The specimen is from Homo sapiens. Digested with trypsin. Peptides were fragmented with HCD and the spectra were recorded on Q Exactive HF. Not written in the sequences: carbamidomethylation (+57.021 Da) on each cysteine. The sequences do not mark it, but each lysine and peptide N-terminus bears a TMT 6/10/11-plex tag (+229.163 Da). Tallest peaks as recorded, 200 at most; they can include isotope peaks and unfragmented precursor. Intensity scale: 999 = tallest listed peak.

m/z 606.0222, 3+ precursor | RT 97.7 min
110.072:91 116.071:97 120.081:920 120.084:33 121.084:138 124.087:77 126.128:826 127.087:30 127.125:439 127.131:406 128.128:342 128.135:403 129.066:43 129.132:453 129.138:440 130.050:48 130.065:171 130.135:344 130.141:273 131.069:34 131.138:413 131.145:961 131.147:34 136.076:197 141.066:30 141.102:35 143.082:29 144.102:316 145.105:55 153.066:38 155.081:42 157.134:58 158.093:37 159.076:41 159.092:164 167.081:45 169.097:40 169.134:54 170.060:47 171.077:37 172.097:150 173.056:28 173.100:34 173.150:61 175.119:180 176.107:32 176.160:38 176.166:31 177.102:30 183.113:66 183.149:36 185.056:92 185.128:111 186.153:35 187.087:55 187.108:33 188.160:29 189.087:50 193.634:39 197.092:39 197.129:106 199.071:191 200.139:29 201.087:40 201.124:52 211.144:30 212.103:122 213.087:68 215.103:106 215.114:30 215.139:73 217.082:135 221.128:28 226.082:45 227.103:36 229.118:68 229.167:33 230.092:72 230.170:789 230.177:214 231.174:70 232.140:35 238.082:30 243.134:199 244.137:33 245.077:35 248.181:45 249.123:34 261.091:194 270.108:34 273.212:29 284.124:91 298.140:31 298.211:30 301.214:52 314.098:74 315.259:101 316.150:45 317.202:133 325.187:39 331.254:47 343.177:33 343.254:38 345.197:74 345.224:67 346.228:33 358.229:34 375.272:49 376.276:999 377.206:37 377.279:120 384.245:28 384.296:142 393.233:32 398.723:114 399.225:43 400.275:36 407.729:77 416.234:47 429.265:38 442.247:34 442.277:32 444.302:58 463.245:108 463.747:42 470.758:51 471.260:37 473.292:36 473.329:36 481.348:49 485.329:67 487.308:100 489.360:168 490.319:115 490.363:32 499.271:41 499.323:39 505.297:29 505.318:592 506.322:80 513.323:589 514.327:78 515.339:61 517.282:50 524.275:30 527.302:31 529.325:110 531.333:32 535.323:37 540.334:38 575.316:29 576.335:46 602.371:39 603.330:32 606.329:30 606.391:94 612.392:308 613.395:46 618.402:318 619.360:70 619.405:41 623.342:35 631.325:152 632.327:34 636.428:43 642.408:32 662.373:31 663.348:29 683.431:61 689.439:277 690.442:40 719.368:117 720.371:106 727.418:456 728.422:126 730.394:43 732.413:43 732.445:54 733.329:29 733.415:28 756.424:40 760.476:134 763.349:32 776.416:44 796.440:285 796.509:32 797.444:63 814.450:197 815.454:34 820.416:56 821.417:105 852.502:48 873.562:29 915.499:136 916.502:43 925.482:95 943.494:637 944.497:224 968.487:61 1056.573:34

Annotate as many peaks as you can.
- reporter, 126.128
- reporter, 127.125
- reporter, 127.131
- reporter, 128.128
- reporter, 128.135
- reporter, 129.132
- reporter, 129.138
- reporter, 130.135
- reporter, 130.141
- reporter, 131.138
- reporter, 131.145
- reporter, 131.147
- cleaved tag, 230.170
- cleaved tag 13C, 231.174
- b1, 317.202
- y4^2, 345.224
- y1, 376.276
- y1 13C, 377.279
- a3, 485.329
- y2-H2O, 487.308
- y2, 505.318
- y2 13C, 506.322
- b3, 513.323
- b3 13C, 514.327
- b4, 612.392
- b4 13C, 613.395
- y3, 618.402
- y3 13C, 619.405
- y4, 689.439
- y4 13C, 690.442
- b5, 727.418
- b5 13C, 728.422
- y5, 760.476
- b6-H2O, 796.440
- b6-H2O 13C, 797.444
- b6, 814.450
- b6 13C, 815.454
- y6, 873.562
- a7, 915.499
- a7 13C, 916.502
- b7-H2O, 925.482
- b7, 943.494
- b7 13C, 944.497
- b8, 1056.573

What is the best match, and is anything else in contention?
SPVVDSELAALEK [99%]

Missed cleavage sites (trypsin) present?
No, none.

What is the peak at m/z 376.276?
That peak, m/z 376.276, is y1: the last residue (K), charge 1+.

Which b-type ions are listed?
b1, b3, b4, b5, b6, b7 and b8.

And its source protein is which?
Beta-1,4 N-acetylgalactosaminyltransferase 2 (B4GALNT2, Q8NHY0), residues 524 to 536.